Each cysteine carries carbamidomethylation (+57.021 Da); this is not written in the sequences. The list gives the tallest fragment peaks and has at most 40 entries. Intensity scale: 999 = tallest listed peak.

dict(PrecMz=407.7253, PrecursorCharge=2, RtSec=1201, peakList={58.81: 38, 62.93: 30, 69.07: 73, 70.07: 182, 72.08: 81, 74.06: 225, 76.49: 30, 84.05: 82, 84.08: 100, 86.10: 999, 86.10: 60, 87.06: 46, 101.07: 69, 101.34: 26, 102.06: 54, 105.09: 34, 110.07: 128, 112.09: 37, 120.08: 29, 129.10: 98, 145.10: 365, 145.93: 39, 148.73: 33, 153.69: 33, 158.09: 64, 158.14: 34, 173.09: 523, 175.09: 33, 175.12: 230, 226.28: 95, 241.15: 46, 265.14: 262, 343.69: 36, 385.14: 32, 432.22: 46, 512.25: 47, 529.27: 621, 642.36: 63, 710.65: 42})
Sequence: TAIPQER
How sure: good
Not ruled out: none in contention
PTMs: none | Formula: C34H59N11O12 | Calculated monoisotopic mass: 813.4345 Da | Precursor error: +1.9 ppm | Share of listed intensity explained: 76% | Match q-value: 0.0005 | From protein: (S)-3-amino-2-methylpropionate transaminase (gabT, A0ABY6ICI4) | Position in protein: 2-8 | Organism: Streptomyces peucetius | Precursor neutral mass: 813.436 Da | Residues the ladder does not order: T1-A2, Q5-E6
Labelled peaks: {"70.07": "Imm-P", "74.06": "a1", "84.05": "Imm-E-H2O", "86.10": "Imm-L/I", "101.07": "Imm-Q", "102.06": "Imm-E", "112.09": "Imm-R-NH3", "145.10": "a2", "158.09": "y1-NH3", "173.09": "b2", "175.12": "y1", "265.14": "y4++", "432.22": "y3", "512.25": "y4-NH3", "529.27": "y4", "642.36": "y5"}

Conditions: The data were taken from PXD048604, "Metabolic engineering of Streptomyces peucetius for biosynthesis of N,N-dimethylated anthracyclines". Sample from Streptomyces peucetius subsp. caesius. enzyme=trypsin. MS/MS on Q Exactive HF, fragmentation by HCD.